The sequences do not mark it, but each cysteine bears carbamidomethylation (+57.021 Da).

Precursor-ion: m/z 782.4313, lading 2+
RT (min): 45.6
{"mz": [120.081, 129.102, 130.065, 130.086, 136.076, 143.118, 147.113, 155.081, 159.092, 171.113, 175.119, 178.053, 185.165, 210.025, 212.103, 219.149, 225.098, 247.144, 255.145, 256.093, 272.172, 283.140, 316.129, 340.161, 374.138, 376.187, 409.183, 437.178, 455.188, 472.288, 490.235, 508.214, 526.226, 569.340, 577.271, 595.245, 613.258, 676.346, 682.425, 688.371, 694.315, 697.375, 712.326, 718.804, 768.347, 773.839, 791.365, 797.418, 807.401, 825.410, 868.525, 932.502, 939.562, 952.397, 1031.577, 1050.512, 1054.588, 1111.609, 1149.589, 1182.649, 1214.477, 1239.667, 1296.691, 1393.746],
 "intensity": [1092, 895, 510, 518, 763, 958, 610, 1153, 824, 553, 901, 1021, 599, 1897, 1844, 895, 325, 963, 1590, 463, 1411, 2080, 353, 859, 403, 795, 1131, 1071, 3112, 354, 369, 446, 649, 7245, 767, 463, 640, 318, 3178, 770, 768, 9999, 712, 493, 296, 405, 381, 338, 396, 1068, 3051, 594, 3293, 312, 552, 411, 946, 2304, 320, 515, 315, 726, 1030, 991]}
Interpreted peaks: y1 +R at 175.119; y2 +P at 272.172; y4 +SL at 472.288; y5 +P at 569.340; y6 +L at 682.425; y8 +SV at 868.525; y9 +A at 939.562; y10 +D at 1054.588; y11 +G at 1111.609; y12 +A at 1182.649; y13 +G at 1239.667; y14 +G at 1296.691; y15 +P at 1393.746; y15++ at 697.375; b2 +AV at 171.113; y2-NH3 at 255.145; y15-H2O++ at 688.371; a2 at 143.118; int(PG) at 155.081; int(PGG) at 212.103; int(PGGA) at 283.140; int(PGGAG) at 340.161; int(PGGAGD) at 455.188
Candidates:
* AVPGGAGDASVLPSLPR [very strong, 99%]
Cleavages seen: 13 of 16
From protein: Regulator of microtubule dynamics protein 3 (RMDN3, Q96TC7)
Protein positions: 68-84
Taxon: Homo sapiens
Likely interfering peptide: VFEVPEM[Oxidation]SPVTCCDVSSNNR [z=3] - b2 at 247.144; b3 at 376.187; y4 at 490.235; y5 at 577.271; y7 at 791.365

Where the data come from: The sample is from Homo sapiens. Sample conditions: material: oocyte (single cell); time: germinal vesicle stage; treatment: none (immature). Enzymatic digestion was performed using trypsin. Instrument and fragmentation method: Q Exactive HF, HCD.